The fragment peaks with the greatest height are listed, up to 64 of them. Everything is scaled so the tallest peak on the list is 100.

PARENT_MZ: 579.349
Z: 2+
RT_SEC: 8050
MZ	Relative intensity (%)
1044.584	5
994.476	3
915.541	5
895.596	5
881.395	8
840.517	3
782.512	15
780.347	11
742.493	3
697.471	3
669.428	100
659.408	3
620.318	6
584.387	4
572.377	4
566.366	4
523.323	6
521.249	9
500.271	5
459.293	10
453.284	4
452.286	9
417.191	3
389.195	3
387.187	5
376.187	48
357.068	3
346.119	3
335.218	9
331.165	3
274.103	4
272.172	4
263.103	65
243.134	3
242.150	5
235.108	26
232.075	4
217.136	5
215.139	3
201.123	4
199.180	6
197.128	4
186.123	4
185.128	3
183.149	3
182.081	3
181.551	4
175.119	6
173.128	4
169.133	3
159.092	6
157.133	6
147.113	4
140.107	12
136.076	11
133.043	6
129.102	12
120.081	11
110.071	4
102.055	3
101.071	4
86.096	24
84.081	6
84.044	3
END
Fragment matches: {"y1": 147.113, "y4": 459.293, "y5": 572.377, "y6": 669.428, "y6^2": 335.218, "y7": 782.512, "y8": 895.596, "b2": 263.103, "b3": 376.187, "y1-18": 129.102, "y2-17": 201.123, "a2": 235.108, "internal-GK(+56.03)": 242.150, "internal-PIGK(+56.03)": 452.286, "internal-PIGK(+56.03)A": 523.323, "immonium K-17": 84.081, "immonium L/I": 86.096, "immonium F": 120.081}
Top hit: DFLIPIGK(+56.03)AK
Posterior probability: 90%
PTMs: propionylation on K8
Calculated monoisotopic mass: 1156.6856 Da
From protein: Pyruvate dehydrogenase E1 component subunit beta, mitochondrial (PDHB, P11177)
Taxon: Homo sapiens
Order not shown by the fragments: D1-F2, G7-A9

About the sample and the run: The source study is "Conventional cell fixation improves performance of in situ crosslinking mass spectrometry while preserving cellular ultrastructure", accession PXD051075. The study's record names Escherichia coli and Homo sapiens. The sample: strain: A549; material: cells; treatment: 4% formaldehyde fixation; dose: 1 mM labeling reagent; time: 30 min labeling; medium: Ham's F-12K with 10% FBS. Protease for the digest: trypsin. Mass spectrometer: Orbitrap Eclipse. Fragmentation method: HCD.